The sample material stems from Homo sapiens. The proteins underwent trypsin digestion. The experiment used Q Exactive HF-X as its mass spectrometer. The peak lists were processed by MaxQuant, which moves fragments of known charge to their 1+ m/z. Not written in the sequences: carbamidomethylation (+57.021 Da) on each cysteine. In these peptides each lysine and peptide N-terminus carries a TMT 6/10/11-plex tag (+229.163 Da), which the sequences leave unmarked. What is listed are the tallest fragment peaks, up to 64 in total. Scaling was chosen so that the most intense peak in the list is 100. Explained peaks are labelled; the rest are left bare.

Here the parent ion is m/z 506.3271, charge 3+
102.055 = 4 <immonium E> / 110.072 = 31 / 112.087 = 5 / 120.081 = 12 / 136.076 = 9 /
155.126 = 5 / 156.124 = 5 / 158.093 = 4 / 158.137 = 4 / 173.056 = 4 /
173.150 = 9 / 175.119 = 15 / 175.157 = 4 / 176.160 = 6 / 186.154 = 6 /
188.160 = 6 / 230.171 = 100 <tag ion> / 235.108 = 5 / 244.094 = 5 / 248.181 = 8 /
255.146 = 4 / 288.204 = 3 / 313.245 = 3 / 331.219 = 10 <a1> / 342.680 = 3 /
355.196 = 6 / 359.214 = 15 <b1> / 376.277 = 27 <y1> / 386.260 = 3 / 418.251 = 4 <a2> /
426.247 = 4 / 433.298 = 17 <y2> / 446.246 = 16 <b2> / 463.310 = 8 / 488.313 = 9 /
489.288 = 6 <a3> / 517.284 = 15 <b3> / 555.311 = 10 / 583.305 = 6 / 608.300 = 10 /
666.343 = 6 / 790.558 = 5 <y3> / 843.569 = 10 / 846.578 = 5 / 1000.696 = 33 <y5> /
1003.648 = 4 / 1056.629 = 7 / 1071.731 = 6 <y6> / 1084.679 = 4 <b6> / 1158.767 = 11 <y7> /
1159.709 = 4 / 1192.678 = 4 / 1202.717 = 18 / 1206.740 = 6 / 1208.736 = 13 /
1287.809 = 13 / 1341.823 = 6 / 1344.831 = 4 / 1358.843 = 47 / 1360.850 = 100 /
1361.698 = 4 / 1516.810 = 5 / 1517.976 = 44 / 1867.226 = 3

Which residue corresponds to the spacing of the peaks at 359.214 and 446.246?
Delta = 87.032; match: serine (S) (residue mass 87.032).

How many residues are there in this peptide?
The peptide has 8 residues.

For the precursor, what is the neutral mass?
1515.959 Da [(m/z − 1.00728) × 3].

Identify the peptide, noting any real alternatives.
ESAPLKGK
Assignment confidence: 0.99
Could also be: -

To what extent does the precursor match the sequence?
The calculated m/z equals 506.3270; accordingly, the error equals +0.1 ppm.

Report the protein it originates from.
Protein KHNYN (KHNYN, O15037), residues 298 to 305.

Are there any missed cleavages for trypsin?
Missed cleavage count: 1; located after K6.

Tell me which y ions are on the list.
y1, y2, y3, y5, y6 and y7.